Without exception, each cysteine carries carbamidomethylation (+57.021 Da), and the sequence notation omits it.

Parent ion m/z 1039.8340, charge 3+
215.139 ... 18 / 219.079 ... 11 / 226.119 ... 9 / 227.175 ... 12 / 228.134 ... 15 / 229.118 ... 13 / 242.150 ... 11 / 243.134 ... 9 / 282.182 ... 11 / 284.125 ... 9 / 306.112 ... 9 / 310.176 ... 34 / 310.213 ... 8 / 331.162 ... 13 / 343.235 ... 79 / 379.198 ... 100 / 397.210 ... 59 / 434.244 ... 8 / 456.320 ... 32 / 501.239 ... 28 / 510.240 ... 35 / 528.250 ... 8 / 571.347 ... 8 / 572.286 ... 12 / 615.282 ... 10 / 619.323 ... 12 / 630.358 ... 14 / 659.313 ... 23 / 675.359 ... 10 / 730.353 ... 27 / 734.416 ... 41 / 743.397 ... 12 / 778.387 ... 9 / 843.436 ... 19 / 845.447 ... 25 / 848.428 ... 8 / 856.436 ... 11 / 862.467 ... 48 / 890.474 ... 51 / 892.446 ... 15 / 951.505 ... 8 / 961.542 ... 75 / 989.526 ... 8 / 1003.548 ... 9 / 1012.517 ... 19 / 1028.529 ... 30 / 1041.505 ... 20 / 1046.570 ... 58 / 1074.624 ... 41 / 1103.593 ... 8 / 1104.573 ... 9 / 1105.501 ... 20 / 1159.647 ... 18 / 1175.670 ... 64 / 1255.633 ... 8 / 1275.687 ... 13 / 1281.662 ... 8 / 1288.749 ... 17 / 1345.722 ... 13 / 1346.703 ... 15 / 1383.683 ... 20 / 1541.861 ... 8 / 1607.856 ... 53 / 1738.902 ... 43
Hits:
* [Gln->pyro-Glu]-QVVSMSGDGGFSMLMGDFLTLVQYDLPVK, probability 0.99
Modifications: cyclisation to pyroglutamate on the N-terminus; Monoisotopic mass: 3116.4909 Da; Mass error: -3.4 ppm; Explained intensity: 58%; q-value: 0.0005; Protein's organism: Streptomyces rimosus; Neutral mass: 3116.480 Da; Order taken from the database: Q1-V3, G7-L14, G16-F18, P27-K29
Peak identities: b4-H2O 379.198, y3 343.235, y8 961.542, y10 1175.670, b4 397.210, y14 1607.856, y7 862.467, y15 1738.902, y9 1074.624, y6 734.416, b5-H2O 510.240, b3 310.176, y4 456.320, y7-NH3 845.447, int LT 215.139, y11 1288.749, int VQ 228.134, int DL 229.118, a3 282.182, int SM 219.079, b6 615.282, int SMS 306.112, b5 528.250, int LPV 310.213, y5 571.347

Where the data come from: Organism(s): Streptomyces rimosus subsp. rimosus. Sample details: material: cells. Enzyme used for proteolysis: trypsin. Instrument = Q Exactive HF. Note that fragments of known charge are reported as if singly charged.